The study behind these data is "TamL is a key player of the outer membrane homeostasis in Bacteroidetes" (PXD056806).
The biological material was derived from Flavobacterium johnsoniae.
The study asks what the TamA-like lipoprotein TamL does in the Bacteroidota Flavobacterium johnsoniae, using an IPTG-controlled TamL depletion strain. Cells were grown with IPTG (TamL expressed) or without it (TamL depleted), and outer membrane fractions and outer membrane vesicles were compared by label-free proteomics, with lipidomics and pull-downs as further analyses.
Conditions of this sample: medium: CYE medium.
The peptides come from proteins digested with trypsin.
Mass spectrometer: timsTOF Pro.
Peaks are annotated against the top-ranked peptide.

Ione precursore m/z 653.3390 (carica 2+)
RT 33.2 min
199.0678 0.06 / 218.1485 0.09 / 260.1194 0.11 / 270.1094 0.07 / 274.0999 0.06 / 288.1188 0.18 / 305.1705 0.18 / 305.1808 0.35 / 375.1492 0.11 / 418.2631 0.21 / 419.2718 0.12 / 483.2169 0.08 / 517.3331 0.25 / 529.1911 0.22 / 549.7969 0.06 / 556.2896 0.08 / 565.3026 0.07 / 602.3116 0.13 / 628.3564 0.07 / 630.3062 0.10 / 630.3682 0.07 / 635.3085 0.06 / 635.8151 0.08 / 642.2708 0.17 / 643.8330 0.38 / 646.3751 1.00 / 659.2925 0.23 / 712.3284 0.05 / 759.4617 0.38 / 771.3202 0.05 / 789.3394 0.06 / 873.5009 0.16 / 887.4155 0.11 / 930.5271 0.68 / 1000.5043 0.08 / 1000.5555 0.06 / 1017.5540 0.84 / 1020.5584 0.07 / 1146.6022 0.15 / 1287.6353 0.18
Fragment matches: y2 (218.15) | y3 (305.18) | y4 (418.26) | y5 (517.33) | y6 (646.38) | y7 (759.46) | y8 (873.50) | y9 (930.53) | y10 (1017.55) | y11 (1146.60) | y12^2 (602.31) | b3 (288.12) | b4 (375.15) | b7 (659.29) | b9 (887.42) | b10 (1000.50) | y6-H2O (628.36) | b3-H2O (270.11) | b6-NH3 (529.19) | b7-NH3 (642.27) | b8-NH3 (771.32) | a3 (260.12) | prec-H2O^2 (643.83) | internal GES (274.10)
Sequences that fit:
- TGESGNIEVISAK at M+1 - fairly confident, 90%
Calculated monoisotopic mass: 1303.6620 Da
Bond coverage: 11 of 12
Neutral mass: 1304.663 Da (M+1 peak)
Order not fixed by the main ion series: A12-K13